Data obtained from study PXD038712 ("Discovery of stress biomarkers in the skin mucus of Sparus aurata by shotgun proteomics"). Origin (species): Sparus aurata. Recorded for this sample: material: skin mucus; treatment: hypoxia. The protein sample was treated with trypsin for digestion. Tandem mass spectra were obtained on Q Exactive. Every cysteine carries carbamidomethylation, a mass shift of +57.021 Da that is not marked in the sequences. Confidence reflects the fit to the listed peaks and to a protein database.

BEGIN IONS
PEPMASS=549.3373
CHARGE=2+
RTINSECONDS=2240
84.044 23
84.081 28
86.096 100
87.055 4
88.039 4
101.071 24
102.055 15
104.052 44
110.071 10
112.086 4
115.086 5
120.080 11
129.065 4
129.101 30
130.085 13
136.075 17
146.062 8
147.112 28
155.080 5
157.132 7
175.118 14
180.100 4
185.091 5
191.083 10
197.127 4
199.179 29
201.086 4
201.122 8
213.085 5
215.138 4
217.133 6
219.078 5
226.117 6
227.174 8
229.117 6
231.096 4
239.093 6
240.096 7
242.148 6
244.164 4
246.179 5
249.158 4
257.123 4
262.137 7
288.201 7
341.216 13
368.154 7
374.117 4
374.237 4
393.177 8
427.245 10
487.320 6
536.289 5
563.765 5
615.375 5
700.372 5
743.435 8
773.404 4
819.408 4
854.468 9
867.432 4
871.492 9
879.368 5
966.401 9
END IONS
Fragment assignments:
- Imm-L/I, 86.096
- y1-H2O, 129.101
- a2, 199.179
- Imm-K-NH3, 84.081
- y1, 147.112
- Imm-Q, 101.071
- Imm-Q-NH3, 84.044
- y1-NH3, 130.085
- int(LQV), 341.216
- y7, 871.492
- y7-NH3, 854.468
- b2, 227.174
- y6, 743.435
- y4, 487.320
- y2, 246.179
- y5, 615.375
- y4++, 244.164
- y3, 374.237
Proposed sequence: IIQQQLQVK (secure)
Calculated monoisotopic mass: 1096.6604 Da
Intensity explained: 51%
Bond coverage: 7 of 8
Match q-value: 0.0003
Source protein: Signal transducer and activator of transcription (LOC115587839, A0A671V6R4)
Measured neutral mass: 1096.660 Da
Residues the ladder does not order: none